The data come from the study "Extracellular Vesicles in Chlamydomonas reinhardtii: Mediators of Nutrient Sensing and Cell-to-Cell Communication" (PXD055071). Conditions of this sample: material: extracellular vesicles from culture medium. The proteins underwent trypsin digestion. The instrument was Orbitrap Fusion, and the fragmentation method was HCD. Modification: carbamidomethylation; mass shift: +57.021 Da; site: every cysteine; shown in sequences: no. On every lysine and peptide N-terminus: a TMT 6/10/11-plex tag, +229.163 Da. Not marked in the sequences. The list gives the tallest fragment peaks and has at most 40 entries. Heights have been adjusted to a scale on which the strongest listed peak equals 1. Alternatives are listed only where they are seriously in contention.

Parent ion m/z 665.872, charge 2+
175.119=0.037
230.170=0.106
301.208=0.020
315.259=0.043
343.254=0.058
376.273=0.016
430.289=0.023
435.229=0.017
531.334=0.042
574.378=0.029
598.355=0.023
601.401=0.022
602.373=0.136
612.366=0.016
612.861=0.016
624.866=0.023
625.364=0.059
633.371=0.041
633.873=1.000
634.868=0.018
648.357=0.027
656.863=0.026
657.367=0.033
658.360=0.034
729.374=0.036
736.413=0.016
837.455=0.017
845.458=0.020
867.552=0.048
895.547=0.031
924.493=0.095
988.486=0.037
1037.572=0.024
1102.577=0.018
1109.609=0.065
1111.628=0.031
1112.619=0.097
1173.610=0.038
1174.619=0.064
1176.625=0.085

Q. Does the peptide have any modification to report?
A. Yes, list oxidation on M8.

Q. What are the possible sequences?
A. ISTAPPVM[+15.9949]NR (prob. 0.99)

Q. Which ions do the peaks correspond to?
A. 175.12: y1, 729.37: y6, 988.49: y9, 343.25: b1, 430.29: b2, 531.33: b3, 602.37: b4, 895.55: b7, 736.41: y7-CH4SO, 837.46: y8-CH4SO, 924.49: y9-CH4SO, 315.26: a1, 574.38: a4, 867.55: a7, 633.87: parent-CH4SO^2, 656.86: parent-H2O^2, 657.37: parent-NH3^2, 230.17: whole tag

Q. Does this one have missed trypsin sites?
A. The peptide contains none.

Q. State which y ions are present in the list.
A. y1, y6 and y9.

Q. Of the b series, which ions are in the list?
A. b1, b2, b3, b4 and b7.